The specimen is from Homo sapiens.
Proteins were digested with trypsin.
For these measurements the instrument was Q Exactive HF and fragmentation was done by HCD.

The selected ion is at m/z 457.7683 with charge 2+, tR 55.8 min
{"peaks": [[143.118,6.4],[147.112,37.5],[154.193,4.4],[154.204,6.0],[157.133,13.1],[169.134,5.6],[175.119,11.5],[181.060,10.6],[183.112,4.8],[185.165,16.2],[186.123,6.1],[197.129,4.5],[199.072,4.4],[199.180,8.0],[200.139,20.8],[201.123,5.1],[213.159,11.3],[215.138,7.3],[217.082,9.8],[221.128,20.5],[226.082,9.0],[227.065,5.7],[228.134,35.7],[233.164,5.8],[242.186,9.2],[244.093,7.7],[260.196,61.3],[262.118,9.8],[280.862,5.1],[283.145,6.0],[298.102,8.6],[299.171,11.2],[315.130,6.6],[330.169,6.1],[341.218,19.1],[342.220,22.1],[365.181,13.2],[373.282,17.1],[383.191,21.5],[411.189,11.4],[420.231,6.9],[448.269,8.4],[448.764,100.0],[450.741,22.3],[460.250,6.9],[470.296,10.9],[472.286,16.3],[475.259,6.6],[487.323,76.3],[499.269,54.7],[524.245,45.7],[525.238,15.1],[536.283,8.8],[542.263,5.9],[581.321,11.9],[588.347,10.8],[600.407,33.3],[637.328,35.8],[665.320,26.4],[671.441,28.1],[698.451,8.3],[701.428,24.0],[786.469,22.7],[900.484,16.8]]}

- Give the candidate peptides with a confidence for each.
  QDAINILK
ID confidence: confident

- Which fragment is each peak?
  147.112 (y1), 200.139 (IN-CO internal), 226.082 (b2-H2O), 227.065 (b2-NH3), 228.134 (IN internal), 242.186 (y2-H2O), 244.093 (b2), 260.196 (y2), 298.102 (b3-NH3), 299.171 (AIN internal), 315.130 (b3), 341.218 (INI internal), 373.282 (y3), 411.189 (b4-NH3), 448.764 (parent-H2O++), 470.296 (y4-NH3), 487.323 (y4), 524.245 (b5-H2O), 542.263 (b5), 600.407 (y5), 637.328 (b6-H2O), 671.441 (y6), 786.469 (y7)

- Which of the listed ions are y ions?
  y1, y2, y3, y4, y5, y6 and y7.

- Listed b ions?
  b2, b3 and b5.